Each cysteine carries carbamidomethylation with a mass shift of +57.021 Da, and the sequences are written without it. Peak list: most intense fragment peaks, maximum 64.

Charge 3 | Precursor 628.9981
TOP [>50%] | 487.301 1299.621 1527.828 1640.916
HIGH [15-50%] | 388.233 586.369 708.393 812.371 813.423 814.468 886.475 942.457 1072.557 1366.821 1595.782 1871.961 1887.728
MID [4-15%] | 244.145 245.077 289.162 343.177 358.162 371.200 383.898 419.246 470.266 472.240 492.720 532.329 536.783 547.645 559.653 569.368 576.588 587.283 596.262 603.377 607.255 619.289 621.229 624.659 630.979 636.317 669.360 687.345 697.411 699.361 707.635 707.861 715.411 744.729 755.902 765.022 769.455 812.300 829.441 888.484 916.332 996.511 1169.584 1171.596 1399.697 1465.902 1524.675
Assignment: DEILDKVWGNEVVVGGR
Certainty: confident, 99%
Elemental formula: C83H133N23O27
Theoretical neutral mass: 1883.9741 Da
Mass error: -0.9 ppm
Explained intensity: 52%
Backbone bonds with an ion: 9 of 16
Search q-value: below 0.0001
Residues whose order the peaks leave open: D1-E2, L4-V7, G9-N10, G15-R17
What each peak is: 289.16 is y3 | 388.23 is y4 | 487.30 is y5 | 586.37 is y6 | 715.41 is y7 | 886.48 is y9 | 1072.56 is y10 | 536.78 is y10^2+ | 1527.83 is y14 | 1640.92 is y15 | 547.65 is y15^3+ | 245.08 is b2 | 358.16 is b3 | 1299.62 is b11 | 371.20 is y4-NH3 | 699.36 is y13-NH3^2+ | 755.90 is y14-NH3^2+ | 343.18 is int VWG

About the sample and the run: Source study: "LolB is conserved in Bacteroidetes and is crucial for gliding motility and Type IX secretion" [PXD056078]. Sample source (organism): Flavobacterium johnsoniae. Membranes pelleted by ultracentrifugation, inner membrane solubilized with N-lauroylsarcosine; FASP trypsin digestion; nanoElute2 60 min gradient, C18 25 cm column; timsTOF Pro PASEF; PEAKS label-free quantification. The protease here was trypsin. The experiment used timsTOF Pro as its mass spectrometer.